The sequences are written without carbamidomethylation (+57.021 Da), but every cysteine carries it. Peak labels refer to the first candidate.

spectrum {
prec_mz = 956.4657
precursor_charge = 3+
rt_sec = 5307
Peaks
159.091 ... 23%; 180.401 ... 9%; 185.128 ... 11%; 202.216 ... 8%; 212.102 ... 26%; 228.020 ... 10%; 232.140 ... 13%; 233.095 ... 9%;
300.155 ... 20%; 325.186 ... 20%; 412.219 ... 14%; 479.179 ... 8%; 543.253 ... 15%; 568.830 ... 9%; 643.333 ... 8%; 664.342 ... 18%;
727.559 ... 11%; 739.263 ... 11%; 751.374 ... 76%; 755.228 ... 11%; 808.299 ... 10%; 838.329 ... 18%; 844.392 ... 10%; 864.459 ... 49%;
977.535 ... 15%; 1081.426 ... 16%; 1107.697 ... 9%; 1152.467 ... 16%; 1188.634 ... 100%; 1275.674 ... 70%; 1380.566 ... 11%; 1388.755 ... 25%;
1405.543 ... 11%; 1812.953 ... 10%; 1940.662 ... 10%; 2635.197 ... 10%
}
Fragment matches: 159.091 [immonium W], 185.128 [internal AL], 212.102 [internal PN], 232.140 [y2], 233.095 [a2], 300.155 [internal ALD], 325.186 [internal PNL], 412.219 [internal LSPN], 479.179 [internal DTDF], 664.342 [y6], 739.263 [b6], 751.374 [y7], 838.329 [b7], 864.459 [y8], 977.535 [y9], 1081.426 [b9], 1152.467 [b10], 1188.634 [y11], 1275.674 [y12], 1380.566 [b12], 1388.755 [y13]
ID: MEDTDFVGWALDVLSPNLISTSMLGR [fairly confident, 90%]
Modified residues: none
Calculated mass: 2866.3881 Da
Intensity explained: 79%
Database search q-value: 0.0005
Source protein: Ribonuclease H2 subunit A (RNASEH2A, O75792)
Location: 83-108
Protein's organism: Homo sapiens
Measured neutral mass: 2866.375 Da
Order not fixed by the main ion series: M1-F6, G8-W9, L11-D12, P16-N17, T21-L24, G25-R26

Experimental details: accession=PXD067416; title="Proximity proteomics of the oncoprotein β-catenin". Source species: Homo sapiens. Proteins were subjected to digestion with trypsin. Which instrument and fragmentation? LTQ Orbitrap Velos and HCD.